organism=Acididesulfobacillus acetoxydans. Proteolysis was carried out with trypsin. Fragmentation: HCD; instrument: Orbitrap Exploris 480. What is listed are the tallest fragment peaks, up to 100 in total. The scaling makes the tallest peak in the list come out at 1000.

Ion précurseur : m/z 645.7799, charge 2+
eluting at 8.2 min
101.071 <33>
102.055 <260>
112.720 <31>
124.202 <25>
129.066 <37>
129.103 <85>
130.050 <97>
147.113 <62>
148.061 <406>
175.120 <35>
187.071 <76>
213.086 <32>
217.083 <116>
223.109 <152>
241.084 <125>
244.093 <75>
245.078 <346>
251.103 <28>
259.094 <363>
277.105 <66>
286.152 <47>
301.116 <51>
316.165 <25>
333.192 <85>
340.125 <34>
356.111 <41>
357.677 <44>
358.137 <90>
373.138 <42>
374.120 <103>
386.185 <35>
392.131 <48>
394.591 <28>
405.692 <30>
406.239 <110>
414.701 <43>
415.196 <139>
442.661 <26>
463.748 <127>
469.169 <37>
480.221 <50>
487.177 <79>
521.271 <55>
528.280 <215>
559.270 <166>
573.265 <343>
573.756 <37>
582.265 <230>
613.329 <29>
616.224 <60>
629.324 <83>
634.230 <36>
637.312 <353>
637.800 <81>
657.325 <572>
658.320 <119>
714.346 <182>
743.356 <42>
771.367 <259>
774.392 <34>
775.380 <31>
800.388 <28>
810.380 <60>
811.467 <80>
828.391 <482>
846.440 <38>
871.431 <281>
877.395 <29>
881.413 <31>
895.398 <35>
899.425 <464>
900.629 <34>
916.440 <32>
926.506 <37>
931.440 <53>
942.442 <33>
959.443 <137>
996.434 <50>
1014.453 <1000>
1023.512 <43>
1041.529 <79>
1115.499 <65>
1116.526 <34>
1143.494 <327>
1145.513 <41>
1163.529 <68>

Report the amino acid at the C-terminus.
E, that is, glutamate.

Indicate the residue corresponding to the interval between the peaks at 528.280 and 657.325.
Gap: 129.045 | Match: glutamate (E) | Residue mass: 129.043

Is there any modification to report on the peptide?
No, nothing to report.

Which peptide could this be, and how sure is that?
REELEGGGADEE
Confidence: 99%

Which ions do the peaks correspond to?
148.061 y1, 277.105 y2, 392.131 y3, 634.230 y7, 286.152 b2, 415.196 b3, 528.280 b4, 657.325 b5, 714.346 b6, 357.677 b6++, 771.367 b7, 386.185 b7++, 828.391 b8, 414.701 b8++, 899.425 b9, 1014.453 b10, 1143.494 b11, 130.050 y1-H2O, 259.094 y2-H2O, 374.120 y3-H2O, 616.224 y7-H2O, 810.380 b8-H2O, 405.692 b8-H2O++, 881.413 b9-H2O, 996.434 b10-H2O, 629.324 a5, 800.388 a8, 871.431 a9, 1115.499 a11, 101.071 internal GA-CO, 129.066 internal GA, 187.071 internal EG, 217.083 internal DE-CO, 244.093 internal EGG, 245.078 internal DE, 301.116 internal EGGG, 373.138 internal GADE, 102.055 imm E
Likely also present: SYDDKRGHWK, 2+, precursor 646.32. Ions: 147.113 y1, 251.103 b2, 333.192 y2, 811.467 y6, 926.506 y7, 959.443 b8, 1041.529 y8, 1145.513 b9